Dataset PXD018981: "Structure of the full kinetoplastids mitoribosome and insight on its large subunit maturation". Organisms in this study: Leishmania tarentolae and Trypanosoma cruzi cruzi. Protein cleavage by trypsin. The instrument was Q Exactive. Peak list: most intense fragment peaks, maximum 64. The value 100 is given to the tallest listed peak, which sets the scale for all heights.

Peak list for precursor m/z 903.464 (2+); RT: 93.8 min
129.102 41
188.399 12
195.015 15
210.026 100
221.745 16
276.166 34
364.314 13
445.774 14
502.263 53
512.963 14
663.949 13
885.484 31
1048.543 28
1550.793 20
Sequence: KQEQMLYGVNIPETR 0.90
Mods: none
Chemical formula: C78H128N22O25S
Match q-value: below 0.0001
Labelled peaks:
129.102 41 unknown
188.399 12 unknown
195.015 15 unknown
210.026 100 unknown
221.745 16 unknown
276.166 34 y2
364.314 13 unknown
445.774 14 unknown
502.263 53 y4
512.963 14 unknown
663.949 13 unknown
885.484 31 y8
1048.543 28 y9
1550.793 20 unknown